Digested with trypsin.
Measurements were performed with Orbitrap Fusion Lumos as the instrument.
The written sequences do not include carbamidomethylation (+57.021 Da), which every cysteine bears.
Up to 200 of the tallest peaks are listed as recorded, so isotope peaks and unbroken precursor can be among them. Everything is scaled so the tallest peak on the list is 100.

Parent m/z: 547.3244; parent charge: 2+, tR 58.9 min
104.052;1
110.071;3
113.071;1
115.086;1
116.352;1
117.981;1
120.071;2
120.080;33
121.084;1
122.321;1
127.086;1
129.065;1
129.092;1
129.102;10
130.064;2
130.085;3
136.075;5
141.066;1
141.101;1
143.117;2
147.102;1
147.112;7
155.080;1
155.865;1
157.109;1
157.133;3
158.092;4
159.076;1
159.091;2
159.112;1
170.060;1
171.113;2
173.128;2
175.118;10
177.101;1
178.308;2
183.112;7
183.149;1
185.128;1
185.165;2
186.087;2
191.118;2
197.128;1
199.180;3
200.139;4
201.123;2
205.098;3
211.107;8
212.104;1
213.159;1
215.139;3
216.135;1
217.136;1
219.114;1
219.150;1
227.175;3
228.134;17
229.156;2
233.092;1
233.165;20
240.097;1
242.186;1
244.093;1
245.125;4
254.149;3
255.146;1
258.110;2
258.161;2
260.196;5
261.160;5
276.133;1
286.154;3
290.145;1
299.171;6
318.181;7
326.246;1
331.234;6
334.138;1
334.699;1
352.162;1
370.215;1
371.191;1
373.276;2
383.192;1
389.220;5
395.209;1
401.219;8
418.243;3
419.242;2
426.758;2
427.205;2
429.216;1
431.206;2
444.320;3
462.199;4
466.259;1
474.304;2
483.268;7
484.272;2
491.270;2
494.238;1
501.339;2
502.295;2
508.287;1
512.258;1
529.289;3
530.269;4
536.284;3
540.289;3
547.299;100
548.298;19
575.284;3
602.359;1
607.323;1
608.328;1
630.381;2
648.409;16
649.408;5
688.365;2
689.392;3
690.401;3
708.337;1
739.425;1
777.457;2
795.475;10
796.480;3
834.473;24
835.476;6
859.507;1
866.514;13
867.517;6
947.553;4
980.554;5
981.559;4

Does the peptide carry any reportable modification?
No, none.

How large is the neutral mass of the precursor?
1092.634 Da; that is (m/z − 1.00728) times 2.

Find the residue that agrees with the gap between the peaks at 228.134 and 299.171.
The observed gap, 71.037, agrees with the residue mass of alanine (A), 71.037.

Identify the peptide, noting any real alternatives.
LNAFGFLALK 99%

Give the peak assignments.
120.08	F immonium
121.08	F immonium+i
129.10	y1-H2O
130.09	y1-NH3
147.11	y1
200.14	a2
211.11	b2-NH3
228.13	b2
242.19	y2-H2O
260.20	y2
276.13	int AFG
299.17	b3
318.18	int GFL
331.23	y3
389.22	int GFLA
429.22	b4-NH3
444.32	y4
648.41	y6
649.41	y6+i
795.48	y7
796.48	y7+i
866.51	y8
867.52	y8+i
980.55	y9
981.56	y9+i

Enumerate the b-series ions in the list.
b2 and b3.

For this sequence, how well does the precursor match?
Taking 547.3239 as the calculated m/z, the error equals +1.0 ppm.

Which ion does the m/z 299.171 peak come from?
The peak at m/z 299.171 is b3: the first 3 residues (LNA), charge 1+.

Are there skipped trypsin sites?
Count: 0.